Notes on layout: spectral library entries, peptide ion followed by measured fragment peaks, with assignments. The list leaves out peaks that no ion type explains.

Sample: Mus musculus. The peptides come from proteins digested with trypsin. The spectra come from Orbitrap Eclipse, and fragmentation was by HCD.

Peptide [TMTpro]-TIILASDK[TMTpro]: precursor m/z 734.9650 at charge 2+
* 632.430 = 100 b(3)
* 519.346 = 86 b(2)
* 406.262 = 85 b(1)
* 451.320 = 77 y(1)
* 745.514 = 73 b(4)
* 724.416 = 58 y(4)
* 837.500 = 49 y(5)
* 653.379 = 48 y(3)
* 816.551 = 42 b(5)
* 950.584 = 35 y(6)
* 1018.610 = 32 b(7)
* 305.214 = 31 cleaved tag
* 566.347 = 25 y(2)
* 1063.668 = 20 y(7)
* 501.336 = 15 b(2)-H2O
* 604.435 = 15 a(3)
* 491.351 = 15 a(2)
* 903.583 = 14 b(6)
* 378.267 = 12 a(1)
* 725.960 = 11 prec-H2O 2+
* 717.520 = 7 a(4)
* 227.175 = 3 int. II
* 1000.598 = 3 b(7)-H2O
* 706.405 = 3 y(4)-H2O
* 635.368 = 3 y(3)-H2O
* 548.335 = 2 y(2)-H2O
Conf.: 99%

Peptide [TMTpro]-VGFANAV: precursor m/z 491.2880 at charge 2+
* 608.373 = 100 b(3)
* 461.304 = 59 b(2)
* 679.410 = 56 b(4)
* 580.378 = 33 a(3)
* 793.453 = 29 b(5)
* 404.283 = 24 b(1)
* 120.081 = 23 immonium F
* 186.087 = 16 int. AN
* 189.123 = 10 y(2)
* 305.214 = 8 cleaved tag
* 158.092 = 7 int. AN-CO
* 376.288 = 7 a(1)
* 765.458 = 6 a(5)
* 118.086 = 5 y(1)
* 651.414 = 5 a(4)
* 864.490 = 2 b(6)
* 191.118 = 2 int. FA-CO
* 836.495 = 2 a(6)
* 286.139 = 1 y(3)-NH3
* 219.112 = 1 int. FA
Conf.: 99%